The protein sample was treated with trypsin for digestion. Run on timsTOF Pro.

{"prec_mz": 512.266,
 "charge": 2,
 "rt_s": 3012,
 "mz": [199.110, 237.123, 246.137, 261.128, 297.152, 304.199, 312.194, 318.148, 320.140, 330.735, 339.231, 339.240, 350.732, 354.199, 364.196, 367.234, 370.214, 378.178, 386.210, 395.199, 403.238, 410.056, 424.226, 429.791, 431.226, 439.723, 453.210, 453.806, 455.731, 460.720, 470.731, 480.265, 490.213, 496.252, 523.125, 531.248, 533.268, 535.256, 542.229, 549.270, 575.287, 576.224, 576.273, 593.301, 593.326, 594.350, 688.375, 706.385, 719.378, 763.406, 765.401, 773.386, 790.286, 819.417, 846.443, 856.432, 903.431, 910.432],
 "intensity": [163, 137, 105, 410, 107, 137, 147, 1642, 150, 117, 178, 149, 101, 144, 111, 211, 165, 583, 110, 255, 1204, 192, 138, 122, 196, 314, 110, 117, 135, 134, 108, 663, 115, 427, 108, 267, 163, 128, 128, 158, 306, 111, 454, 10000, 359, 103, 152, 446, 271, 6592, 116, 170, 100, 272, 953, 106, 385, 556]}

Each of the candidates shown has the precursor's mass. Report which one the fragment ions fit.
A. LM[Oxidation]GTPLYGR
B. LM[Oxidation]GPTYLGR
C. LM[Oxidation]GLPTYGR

Best fit: C
Compare the matched b and y ions: 7 for A, 6 for B and 11 for C.

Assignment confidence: 99%
Peaks accounted for: y3 at 395.199, y4 at 496.252, y5 at 593.301, y5^2 at 297.152, y6 at 706.385, y7 at 763.406, y8 at 910.432, y8^2 at 455.731, b2 at 261.128, b3 at 318.148, b4 at 431.226, y3-NH3 at 378.178, y5-H2O at 575.287, y5-NH3 at 576.273, y6-H2O at 688.375, y8-CH4SO at 846.443, b4-CH4SO at 367.234, a4 at 403.238, precursor-CH4SO^2 at 480.265